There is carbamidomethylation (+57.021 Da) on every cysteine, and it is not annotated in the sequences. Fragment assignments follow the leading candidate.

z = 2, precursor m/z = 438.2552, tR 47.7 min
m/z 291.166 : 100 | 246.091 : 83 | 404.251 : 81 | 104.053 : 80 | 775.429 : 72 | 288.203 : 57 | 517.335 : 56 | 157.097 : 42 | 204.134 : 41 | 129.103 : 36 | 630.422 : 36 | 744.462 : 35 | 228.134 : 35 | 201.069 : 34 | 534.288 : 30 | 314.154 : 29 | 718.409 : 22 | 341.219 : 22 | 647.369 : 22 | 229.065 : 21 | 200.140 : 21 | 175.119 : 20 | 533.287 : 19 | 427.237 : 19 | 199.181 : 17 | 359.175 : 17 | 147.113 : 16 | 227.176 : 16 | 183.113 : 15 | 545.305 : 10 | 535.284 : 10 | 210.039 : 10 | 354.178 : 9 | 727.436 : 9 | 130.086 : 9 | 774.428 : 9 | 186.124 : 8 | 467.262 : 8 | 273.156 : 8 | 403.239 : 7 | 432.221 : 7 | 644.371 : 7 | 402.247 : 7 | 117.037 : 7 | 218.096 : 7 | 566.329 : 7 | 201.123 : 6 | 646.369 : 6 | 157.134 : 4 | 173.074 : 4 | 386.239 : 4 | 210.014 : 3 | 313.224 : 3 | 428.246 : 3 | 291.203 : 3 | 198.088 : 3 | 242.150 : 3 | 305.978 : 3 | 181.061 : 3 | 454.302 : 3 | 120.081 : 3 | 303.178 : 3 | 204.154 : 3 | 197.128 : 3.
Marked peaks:
ion	m/z
y1 +K	147.113
y2 +G	204.134
y3 +S	291.166
y4 +I	404.251
y5 +I	517.335
y6 +I	630.422
y7 +N	744.462
b2 +MN	246.091
b3 +I	359.175
y1-H2O	129.103
y1-NH3	130.086
y2-H2O	186.124
y3-H2O	273.156
y4-H2O	386.239
y7-NH3	727.436
b2-NH3	229.065
a2	218.096
internal-IS-H2O	183.113
internal-II-CO	199.181
internal-IS	201.123
internal-II	227.176
internal-NIII	454.302
imm. M	104.053
Putative peptide: MNIIISGK [firm, 99%]
Modifications: none | Chemical formula: C38H70N10O11S | Error: +1.4 ppm | Explained intensity: 54% | Precursor neutral mass: 874.496 Da | Stretches of unproven order: none
Likely also present: VGALMNIR, 2+, precursor 437.25. Ions: b2 157.097, y1 175.119, b3 228.134, y2 288.203, b4 341.219, y3 402.247, y4 533.287, y5 646.369, y7 774.428

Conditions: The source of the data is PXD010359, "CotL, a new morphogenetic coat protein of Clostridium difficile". Sample from Clostridioides difficile 630. Sample details: strain: 630; material: spores; extract: total spore proteins, urea 8 M. The proteins were cleaved with trypsin. The instrument was Q Exactive HF, and the fragmentation method was HCD.